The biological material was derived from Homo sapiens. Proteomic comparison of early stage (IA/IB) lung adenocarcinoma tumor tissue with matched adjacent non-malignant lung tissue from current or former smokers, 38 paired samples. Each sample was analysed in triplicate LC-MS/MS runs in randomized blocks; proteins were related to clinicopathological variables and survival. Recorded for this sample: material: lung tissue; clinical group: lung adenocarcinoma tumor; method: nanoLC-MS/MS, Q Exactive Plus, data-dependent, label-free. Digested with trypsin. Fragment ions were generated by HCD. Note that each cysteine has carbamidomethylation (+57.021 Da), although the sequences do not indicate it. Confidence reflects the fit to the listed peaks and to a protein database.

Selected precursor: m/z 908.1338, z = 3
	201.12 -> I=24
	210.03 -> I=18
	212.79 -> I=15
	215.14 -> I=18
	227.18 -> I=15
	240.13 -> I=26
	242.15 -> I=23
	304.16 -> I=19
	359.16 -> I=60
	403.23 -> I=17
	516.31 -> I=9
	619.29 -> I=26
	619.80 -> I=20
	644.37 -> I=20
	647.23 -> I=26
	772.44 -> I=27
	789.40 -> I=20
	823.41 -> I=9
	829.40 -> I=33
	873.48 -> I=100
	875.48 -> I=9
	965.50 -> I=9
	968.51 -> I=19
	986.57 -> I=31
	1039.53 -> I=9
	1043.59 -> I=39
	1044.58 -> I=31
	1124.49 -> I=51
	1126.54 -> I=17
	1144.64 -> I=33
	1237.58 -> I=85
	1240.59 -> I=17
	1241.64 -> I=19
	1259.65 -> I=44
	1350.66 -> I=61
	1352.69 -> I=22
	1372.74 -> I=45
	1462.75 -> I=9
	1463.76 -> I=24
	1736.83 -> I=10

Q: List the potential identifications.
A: (pyro)-QCNNFLLHNLILDTGITQQLVER (very high)

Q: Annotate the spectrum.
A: 215.14 -> internal-IT, 227.18 -> internal-LL, 242.15 -> internal-QL, 304.16 -> y2, 403.23 -> y3, 516.31 -> y4, 619.29 -> b10++, 644.37 -> y5, 647.23 -> b5, 772.44 -> y6, 873.48 -> y7, 986.57 -> y8, 1043.59 -> y9, 1124.49 -> b9, 1144.64 -> y10, 1237.58 -> b10, 1241.64 -> y11-H2O, 1259.65 -> y11, 1350.66 -> b11, 1372.74 -> y12, 1463.76 -> b12, 1736.83 -> b15

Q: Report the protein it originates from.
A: Voltage-dependent calcium channel subunit alpha-2/delta-2 (CACNA2D2, Q9NY47), residues 721 to 743.

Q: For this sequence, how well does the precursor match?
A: The mass error is -4.1 ppm, as the calculated m/z is 908.1376.

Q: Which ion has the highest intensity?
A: At m/z 873.48 the ion is y7, which denotes the last 7 residues (TQQLVER), charge 1+.